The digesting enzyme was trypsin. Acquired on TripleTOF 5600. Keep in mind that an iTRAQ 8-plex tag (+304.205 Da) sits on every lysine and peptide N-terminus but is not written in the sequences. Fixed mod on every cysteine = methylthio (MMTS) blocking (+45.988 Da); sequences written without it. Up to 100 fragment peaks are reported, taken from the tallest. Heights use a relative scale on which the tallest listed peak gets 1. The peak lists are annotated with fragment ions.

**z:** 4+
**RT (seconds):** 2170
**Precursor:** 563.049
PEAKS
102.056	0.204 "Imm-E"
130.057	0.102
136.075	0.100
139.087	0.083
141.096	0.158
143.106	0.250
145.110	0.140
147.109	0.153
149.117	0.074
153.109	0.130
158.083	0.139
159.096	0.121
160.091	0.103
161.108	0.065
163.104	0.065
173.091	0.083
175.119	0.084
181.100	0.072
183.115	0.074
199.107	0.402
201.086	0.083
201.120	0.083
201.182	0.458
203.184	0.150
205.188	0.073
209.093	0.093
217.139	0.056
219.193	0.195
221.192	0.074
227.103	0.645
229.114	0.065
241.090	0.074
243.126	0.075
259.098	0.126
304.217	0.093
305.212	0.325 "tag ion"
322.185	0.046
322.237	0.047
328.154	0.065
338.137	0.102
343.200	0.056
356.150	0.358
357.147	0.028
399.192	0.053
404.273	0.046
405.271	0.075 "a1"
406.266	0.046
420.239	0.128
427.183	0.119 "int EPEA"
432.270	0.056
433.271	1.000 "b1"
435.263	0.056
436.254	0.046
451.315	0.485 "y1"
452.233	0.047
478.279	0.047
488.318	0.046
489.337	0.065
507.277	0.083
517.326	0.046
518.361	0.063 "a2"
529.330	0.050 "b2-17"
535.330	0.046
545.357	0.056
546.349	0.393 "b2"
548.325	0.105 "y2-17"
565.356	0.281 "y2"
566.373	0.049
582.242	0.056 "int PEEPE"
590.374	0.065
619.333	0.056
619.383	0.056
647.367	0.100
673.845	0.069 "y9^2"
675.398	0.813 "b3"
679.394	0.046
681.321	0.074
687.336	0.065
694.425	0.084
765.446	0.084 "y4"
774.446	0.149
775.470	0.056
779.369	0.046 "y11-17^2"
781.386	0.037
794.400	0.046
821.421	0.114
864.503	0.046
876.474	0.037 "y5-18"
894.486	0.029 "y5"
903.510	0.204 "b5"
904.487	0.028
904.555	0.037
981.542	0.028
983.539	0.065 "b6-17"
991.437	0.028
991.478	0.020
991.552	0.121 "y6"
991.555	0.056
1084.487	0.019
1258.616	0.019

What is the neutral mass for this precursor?
The neutral mass is 2248.167 Da, from (m/z − 1.00728) × 4.

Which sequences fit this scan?
QLEVEPEEPEAENK
Confidence in the match: secure